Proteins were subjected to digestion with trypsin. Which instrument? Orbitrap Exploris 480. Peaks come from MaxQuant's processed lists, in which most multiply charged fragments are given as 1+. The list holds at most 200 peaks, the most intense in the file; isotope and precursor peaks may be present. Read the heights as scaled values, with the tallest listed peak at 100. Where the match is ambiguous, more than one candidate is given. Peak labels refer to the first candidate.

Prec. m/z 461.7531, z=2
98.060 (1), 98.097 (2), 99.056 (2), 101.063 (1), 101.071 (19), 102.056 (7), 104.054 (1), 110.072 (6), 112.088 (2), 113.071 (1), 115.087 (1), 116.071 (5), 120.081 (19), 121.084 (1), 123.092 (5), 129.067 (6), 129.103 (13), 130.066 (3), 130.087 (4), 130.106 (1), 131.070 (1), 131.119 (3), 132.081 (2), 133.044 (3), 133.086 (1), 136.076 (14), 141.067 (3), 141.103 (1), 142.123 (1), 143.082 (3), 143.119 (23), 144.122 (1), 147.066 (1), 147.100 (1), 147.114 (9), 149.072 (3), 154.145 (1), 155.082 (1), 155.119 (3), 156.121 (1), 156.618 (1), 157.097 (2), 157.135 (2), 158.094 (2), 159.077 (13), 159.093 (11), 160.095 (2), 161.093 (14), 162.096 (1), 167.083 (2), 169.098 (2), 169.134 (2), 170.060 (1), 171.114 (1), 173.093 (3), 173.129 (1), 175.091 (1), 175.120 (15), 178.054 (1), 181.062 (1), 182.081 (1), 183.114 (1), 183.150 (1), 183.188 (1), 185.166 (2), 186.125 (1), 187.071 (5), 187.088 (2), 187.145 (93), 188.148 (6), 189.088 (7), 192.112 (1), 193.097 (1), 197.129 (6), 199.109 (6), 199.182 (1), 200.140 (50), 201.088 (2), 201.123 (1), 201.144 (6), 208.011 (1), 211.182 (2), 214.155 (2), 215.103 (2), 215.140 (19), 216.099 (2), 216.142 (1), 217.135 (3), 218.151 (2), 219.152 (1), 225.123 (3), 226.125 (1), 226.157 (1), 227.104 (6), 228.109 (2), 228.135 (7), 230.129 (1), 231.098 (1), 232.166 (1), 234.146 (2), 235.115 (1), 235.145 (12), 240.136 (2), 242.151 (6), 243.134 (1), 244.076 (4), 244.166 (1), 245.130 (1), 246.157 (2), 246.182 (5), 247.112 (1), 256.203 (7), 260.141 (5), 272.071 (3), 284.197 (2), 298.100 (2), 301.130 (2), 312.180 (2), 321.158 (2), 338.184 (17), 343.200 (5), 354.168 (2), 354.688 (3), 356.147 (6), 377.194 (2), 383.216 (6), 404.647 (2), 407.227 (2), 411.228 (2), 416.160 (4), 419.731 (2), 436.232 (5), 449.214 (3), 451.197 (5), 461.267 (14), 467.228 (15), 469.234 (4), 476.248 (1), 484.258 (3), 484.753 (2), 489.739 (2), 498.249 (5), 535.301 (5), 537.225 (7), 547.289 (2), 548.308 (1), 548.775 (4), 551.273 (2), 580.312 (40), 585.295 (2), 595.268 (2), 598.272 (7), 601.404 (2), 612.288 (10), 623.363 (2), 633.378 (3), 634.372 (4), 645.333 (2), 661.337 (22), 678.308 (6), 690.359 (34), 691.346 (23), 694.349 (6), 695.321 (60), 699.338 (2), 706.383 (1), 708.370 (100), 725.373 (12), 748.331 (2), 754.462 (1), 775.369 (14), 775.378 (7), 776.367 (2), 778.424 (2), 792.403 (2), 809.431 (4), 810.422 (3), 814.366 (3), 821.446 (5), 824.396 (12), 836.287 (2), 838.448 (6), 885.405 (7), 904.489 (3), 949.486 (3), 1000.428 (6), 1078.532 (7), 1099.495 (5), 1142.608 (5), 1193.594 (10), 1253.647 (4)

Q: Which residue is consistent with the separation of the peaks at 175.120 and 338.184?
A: Subtraction gives 163.064, which matches the residue mass of tyrosine (Y) (163.063).

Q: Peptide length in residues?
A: 7 residues in total.

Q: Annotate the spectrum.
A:
- 175.120: y1
- 338.184: y2
- 467.228: y3
- 580.312: y4
- 708.370: y5
- 354.688: y5++
- 411.228: y6++
- 215.140: b2
- 343.200: b3
- 158.094: y1-NH3
- 321.158: y2-NH3
- 449.214: y3-H2O
- 690.359: y5-H2O
- 691.346: y5-NH3
- 197.129: b2-H2O
- 187.145: a2
- 101.071: immonium Q
- 102.056: immonium E
- 112.088: immonium R-NH3
- 136.076: immonium Y
- 188.148: a2 isotope
- 216.142: b2 isotope

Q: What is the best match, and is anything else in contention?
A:
- TLQLEYR, 99%

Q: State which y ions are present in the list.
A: y1, y2, y3, y4, y5 and y6.

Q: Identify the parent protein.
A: Copine-1 (CPNE1, Q99829), residues 61 to 67.

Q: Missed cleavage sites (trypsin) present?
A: None were missed.

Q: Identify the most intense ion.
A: The identity of the m/z 708.370 peak is y5: the last 5 residues (QLEYR), charge 1+.